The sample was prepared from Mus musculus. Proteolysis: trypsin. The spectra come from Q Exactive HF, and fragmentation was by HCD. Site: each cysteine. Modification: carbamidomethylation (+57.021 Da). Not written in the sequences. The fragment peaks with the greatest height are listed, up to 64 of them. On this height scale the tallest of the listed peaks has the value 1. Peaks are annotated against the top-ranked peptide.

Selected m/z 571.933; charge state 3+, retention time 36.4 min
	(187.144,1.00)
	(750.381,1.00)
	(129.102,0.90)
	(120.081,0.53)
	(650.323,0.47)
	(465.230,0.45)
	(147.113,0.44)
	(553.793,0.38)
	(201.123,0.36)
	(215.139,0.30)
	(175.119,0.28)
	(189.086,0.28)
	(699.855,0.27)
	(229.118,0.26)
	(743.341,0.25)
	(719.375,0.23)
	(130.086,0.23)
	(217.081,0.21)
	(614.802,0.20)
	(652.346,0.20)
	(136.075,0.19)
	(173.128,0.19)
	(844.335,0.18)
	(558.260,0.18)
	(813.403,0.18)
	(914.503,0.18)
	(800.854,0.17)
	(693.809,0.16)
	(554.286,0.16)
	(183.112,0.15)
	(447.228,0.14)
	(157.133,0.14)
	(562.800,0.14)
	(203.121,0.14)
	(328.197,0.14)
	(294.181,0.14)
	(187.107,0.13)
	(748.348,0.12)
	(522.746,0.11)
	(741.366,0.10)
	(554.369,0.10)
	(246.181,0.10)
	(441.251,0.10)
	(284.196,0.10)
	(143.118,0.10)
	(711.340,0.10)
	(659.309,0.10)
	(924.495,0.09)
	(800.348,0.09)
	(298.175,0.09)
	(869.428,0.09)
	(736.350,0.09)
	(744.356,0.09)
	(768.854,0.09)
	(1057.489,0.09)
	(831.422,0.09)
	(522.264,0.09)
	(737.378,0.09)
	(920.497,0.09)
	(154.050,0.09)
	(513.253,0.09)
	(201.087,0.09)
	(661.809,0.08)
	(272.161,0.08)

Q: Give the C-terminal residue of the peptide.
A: Lysine, symbol K.

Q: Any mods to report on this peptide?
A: The answer is yes: oxidation on M11.

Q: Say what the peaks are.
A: 147.113: y_1+ +K | 246.181: y_2+ +V | 522.264: y_4+ +M[+15.9949]E | 800.348: y_6+ +YD | 1057.489: y_8+ +EK | 693.809: y_11++ +AEE | 743.341: y_12++ +V | 800.854: y_13++ +D | 229.118: b_2+ +ID | 129.102: y_1-H2O+ | 130.086: y_1-NH3+ | 736.350: y_6-CH4SO+ | 661.809: y_11-CH4SO++ | 711.340: y_12-CH4SO++ | 768.854: y_13-CH4SO++ | 201.123: a_2+ | 136.075: Imm-Y

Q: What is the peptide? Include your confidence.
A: IDVAEEEKYDM[+15.9949]EVK (very high, 99%)

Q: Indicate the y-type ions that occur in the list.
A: y1, y2, y4, y6, y8, y11, y12 and y13.

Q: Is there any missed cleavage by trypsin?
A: It contains 1, located after K8.

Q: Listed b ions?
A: b2.

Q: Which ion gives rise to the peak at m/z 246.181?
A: The peak at m/z 246.181 belongs to y_2+, i.e. the last 2 residues (VK), charge 1+.